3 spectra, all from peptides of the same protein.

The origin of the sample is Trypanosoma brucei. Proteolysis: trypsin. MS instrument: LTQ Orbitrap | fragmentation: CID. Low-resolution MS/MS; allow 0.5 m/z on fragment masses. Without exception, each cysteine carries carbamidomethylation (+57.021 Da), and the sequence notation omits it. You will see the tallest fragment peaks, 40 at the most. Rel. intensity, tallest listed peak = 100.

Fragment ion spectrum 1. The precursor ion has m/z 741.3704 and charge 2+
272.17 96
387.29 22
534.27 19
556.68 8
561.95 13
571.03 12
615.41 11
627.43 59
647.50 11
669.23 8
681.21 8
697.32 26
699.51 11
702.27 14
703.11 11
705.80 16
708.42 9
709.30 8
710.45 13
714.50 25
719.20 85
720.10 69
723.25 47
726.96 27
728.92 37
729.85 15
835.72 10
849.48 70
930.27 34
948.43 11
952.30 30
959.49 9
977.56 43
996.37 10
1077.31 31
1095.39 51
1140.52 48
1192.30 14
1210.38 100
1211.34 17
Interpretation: EVLYQSDLFDPR (99%)
Explained peaks:
272.17  y2
387.29  y3
534.27  y4
561.95  y9-H2O^2
571.03  y9^2
615.41  b5-H2O
627.43  y10^2
647.50  y5
702.27  b6-H2O
849.48  y7
948.43  b8
959.49  y8-H2O
977.56  y8
1095.39  b9
1140.52  y9
1210.38  b10
1211.34  b10+i

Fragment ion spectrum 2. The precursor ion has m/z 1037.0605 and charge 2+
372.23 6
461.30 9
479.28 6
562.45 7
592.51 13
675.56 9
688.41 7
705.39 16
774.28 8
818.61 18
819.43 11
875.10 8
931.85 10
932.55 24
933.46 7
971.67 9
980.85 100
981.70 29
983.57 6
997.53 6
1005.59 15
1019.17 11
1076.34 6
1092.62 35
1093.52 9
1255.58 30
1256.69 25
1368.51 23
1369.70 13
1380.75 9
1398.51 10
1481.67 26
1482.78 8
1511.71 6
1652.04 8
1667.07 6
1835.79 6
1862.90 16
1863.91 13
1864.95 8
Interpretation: LPPNGLLLYCGTVLTAENK (99%)
Explained peaks:
372.23  y3-H2O
461.30  y4 or b5-H2O
479.28  b5
562.45  y5
592.51  b6
675.56  y6
688.41  b7-NH3
705.39  b7
774.28  y7
818.61  b8
819.43  b8+i
931.85  y17^2
932.55  y9
933.46  y9+i
971.67  y18-H2O^2
980.85  y18^2
1092.62  y10
1093.52  y10+i
1255.58  y11
1256.69  y11+i
1368.51  y12
1369.70  y12+i
1380.75  b13-H2O
1481.67  y13
1482.78  y13+i
1511.71  b14
1652.04  y15
1667.07  b16-NH3
1862.90  y17
1863.91  y17+i

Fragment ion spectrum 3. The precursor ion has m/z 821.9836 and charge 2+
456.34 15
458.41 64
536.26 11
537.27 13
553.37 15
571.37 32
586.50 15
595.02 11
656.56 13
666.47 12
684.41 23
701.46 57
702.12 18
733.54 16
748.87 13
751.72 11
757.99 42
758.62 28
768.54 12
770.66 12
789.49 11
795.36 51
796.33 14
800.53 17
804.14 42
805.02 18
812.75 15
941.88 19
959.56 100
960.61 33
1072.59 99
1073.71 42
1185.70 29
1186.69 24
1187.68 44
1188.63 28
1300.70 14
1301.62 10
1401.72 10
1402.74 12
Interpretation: KLTLDIEPFKPVSR (99%)
Explained peaks:
456.34  b4
458.41  y4
553.37  b5-H2O
571.37  b5
586.50  y5
656.56  a6
666.47  b6-H2O
684.41  b6
701.46  y12^2
733.54  y6
757.99  y13^2
959.56  y8
960.61  y8+i
1072.59  y9
1073.71  y9+i
1185.70  b10
1186.69  b10+i
1187.68  y10
1188.63  y10+i
1300.70  y11
1301.62  y11+i
1401.72  y12

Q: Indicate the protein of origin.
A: Eukaryotic peptide chain release factor subunit 1 (ERF1, Q9NAX8).

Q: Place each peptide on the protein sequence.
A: LPPNGLLLYCGTVLTAENK (89-107), KLTLDIEPFKPVSR (110-123), EVLYQSDLFDPR (235-246).

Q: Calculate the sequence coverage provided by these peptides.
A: Residue count: 45 covered of 452 total (10%).